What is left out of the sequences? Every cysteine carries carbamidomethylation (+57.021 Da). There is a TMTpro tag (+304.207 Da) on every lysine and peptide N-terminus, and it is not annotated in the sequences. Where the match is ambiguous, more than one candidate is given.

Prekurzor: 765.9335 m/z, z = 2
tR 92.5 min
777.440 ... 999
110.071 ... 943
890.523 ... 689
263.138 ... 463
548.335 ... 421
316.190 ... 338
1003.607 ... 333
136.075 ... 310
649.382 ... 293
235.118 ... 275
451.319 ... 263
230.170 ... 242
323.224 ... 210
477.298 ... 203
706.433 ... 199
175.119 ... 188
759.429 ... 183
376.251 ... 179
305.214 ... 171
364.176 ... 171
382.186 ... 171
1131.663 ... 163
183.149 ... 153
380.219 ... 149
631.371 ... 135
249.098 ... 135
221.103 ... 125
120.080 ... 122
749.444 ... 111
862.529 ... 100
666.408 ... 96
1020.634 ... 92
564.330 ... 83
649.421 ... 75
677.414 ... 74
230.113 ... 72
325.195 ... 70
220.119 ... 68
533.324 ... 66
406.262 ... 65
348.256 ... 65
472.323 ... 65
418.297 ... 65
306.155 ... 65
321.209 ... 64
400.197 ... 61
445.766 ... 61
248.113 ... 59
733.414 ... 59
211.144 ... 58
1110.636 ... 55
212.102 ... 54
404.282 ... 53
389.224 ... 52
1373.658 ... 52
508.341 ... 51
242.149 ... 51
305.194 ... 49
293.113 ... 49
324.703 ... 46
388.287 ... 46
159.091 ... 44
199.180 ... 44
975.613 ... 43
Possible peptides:
#1 ATATQLLQHPF	0.99
Modifications: only the fixed ones
Calculated monoisotopic mass: 1529.8527 Da
Mass error: -0.1 ppm
Share of listed intensity explained: 60%
Bonds covered: 9 of 10
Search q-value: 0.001
Specificity: one end was not made by the enzyme
Order not shown by the fragments: P10-F11
Peak labels: y2 = 263.138, y3 = 400.197, b1 = 376.251, b2 = 477.298, b3 = 548.335, b4 = 649.382, b5 = 777.440, b6 = 890.523, b7 = 1003.607, b8 = 1131.663, y3-H2O = 382.186, b4-H2O = 631.371, b5-H2O = 759.429, a1 = 348.256, a5 = 749.444, a6 = 862.529, a7 = 975.613, internal-TQ-H2O = 212.102, internal-TQ = 230.113, internal-HP = 235.118, internal-QL = 242.149, imm(H) = 110.071, imm(F) = 120.080, tag ion = 305.214

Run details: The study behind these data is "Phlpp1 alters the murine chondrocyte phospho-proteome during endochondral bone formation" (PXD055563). Taxonomy: Mus musculus. Sample conditions: material: chondrocytes; extract: total protein (unenriched); fraction: 09. Cleaved with trypsin. Instrument of acquisition: Orbitrap Fusion Lumos.